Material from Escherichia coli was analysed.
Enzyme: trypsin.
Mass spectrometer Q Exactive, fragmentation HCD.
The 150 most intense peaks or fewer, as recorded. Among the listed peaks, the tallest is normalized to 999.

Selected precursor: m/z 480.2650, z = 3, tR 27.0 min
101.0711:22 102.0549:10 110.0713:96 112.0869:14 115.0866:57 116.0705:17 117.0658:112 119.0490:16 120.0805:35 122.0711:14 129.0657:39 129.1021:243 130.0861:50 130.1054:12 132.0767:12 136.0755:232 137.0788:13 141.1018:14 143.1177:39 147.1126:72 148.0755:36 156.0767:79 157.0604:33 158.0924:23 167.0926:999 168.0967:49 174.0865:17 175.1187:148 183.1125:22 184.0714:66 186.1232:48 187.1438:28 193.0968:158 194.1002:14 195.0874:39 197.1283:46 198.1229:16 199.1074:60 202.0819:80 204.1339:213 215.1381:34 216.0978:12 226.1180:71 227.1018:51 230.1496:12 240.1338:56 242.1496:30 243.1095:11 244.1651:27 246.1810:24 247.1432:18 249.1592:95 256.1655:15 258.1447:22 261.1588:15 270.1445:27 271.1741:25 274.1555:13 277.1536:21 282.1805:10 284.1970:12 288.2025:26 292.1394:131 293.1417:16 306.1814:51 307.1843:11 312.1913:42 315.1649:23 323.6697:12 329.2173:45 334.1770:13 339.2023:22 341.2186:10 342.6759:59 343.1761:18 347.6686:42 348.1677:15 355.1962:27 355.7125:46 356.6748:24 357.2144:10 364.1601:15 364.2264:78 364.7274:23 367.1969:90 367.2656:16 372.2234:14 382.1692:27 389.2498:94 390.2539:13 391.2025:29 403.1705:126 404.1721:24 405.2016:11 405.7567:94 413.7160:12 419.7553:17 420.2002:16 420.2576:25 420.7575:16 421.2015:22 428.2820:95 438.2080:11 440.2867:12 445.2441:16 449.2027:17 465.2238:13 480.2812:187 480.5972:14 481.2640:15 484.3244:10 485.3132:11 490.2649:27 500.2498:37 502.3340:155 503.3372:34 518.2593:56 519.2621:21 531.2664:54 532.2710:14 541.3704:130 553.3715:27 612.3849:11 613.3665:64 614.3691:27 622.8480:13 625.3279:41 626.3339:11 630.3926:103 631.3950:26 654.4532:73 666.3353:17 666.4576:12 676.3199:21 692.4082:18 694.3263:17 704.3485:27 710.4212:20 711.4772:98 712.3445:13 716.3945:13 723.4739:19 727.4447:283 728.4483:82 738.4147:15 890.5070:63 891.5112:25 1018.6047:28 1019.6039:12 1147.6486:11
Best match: (+57.02)-HPEKYPQLTIR
Est. probability: 70%
Also possible: H(+57.02)PEKYPQLTIR [20%]
Same sequence; the site is what is uncertain.
Source protein: Autonomous glycyl radical cofactor (grcA, P68067)
Protein positions: 89-99
Organism: Escherichia coli
Measured neutral mass: 1437.773 Da
Annotation for the leading candidate:
  175.1187 y1+ +R
  288.2025 y2+ +I
  389.2498 y3+ +T
  502.3340 y4+ +L
  630.3926 y5+ +Q
  727.4447 y6+ +P
  364.2264 y6++
  890.5070 y7+ +Y
  1018.6047 y8+ +K
  1147.6486 y9+ +E
  622.8480 y10++ +P
  195.0874 b1+ +(+57.02)-H
  292.1394 b2+ +P
  712.3445 b5+ +EKY
  356.6748 b5++
  405.2016 b6++ +P
  158.0924 y1-NH3+
  271.1741 y2-NH3+
  372.2234 y3-NH3+
  186.1232 y3-H2O++
  484.3244 y4-H2O+
  612.3849 y5-H2O+
  613.3665 y5-NH3+
  710.4212 y6-NH3+
  355.7125 y6-NH3++
  403.1705 b3-H2O+
  531.2664 b4-H2O+
  694.3263 b5-H2O+
  347.6686 b5-H2O++
  167.0926 a1+
  187.1438 int(LT-CO)
  197.1283 int(LT-H2O)
  198.1229 int(PQ-CO)
  199.1074 int(PE-CO)
  215.1381 int(LT)
  226.1180 int(PQ)
  227.1018 int(PE)
  230.1496 int(EK-CO)
  240.1338 int(EK-H2O)
  242.1496 int(QL)
  258.1447 int(EK)
  339.2023 int(PQL)
  355.1962 int(PEK)
  518.2593 int(PEKY)
  101.0711 imm Q
  102.0549 imm E
  110.0713 imm H
  112.0869 imm R-NH3
  136.0755 imm Y
  137.0788 imm Y M+1
  168.0967 a1+ M+1
  293.1417 b2+ M+1
  348.1677 b5-H2O++ M+1
  364.7274 y6++ M+1
  390.2539 y3+ M+1
  404.1721 b3-H2O+ M+1
  503.3372 y4+ M+1
  519.2621 int(PEKY) M+1
  532.2710 b4-H2O+ M+1
  614.3691 y5-NH3+ M+1
  631.3950 y5+ M+1
  728.4483 y6+ M+1
  891.5112 y7+ M+1
  1019.6039 y8+ M+1